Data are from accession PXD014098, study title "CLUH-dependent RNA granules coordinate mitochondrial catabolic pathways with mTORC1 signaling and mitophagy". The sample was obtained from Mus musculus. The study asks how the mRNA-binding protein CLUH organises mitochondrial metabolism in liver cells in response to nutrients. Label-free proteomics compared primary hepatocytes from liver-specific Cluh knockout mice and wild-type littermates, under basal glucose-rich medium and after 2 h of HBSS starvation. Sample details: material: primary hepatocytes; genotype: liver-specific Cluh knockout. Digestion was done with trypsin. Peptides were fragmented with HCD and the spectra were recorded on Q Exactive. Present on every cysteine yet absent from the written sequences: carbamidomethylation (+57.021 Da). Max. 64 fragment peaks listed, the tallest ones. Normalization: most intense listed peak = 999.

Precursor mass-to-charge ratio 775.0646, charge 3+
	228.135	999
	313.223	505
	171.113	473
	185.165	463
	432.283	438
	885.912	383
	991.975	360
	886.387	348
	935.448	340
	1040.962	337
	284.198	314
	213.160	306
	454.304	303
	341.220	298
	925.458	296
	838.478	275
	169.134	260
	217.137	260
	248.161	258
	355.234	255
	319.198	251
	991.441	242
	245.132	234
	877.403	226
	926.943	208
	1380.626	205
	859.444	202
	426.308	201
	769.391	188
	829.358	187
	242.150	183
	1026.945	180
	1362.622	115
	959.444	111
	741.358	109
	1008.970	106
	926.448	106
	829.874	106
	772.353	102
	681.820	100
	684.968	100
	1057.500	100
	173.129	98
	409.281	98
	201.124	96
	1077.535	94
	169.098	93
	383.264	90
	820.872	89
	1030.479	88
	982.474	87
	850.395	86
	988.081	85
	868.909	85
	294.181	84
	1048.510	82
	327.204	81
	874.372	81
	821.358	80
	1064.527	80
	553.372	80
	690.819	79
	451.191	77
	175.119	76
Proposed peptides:
* VAGLLVLNYSNDYNHW[Dioxidation]LATK: 0.85
* something else: 0.15
Modified residues: dioxidation on W16
Share of listed intensity explained: 64%
Cleavages seen: 12 of 19
Measured neutral mass: 2322.172 Da
Annotation: 171.113 b2, 185.165 internal LV-CO, 213.160 internal LV, 228.135 b3, 242.150 internal AGL, 248.161 y2, 284.198 internal GLL, 313.223 a4, 319.198 y3, 327.204 internal VLN, 341.220 b4, 355.234 internal AGLL, 383.264 internal GLLV, 426.308 a5, 432.283 y4, 454.304 b5, 553.372 b6, 681.820 y11-H2O(2+), 690.819 y11(2+), 769.391 p-NH3(3+), 772.353 y12(2+), 829.358 y13(2+), 877.403 y14-NH3(2+), 885.912 y14(2+), 926.448 y15-H2O(2+), 926.943 y15-NH3(2+), 935.448 y15(2+), 991.975 y16(2+), 1048.510 y17(2+), 1064.527 y8, 1362.622 y11-H2O, 1380.626 y11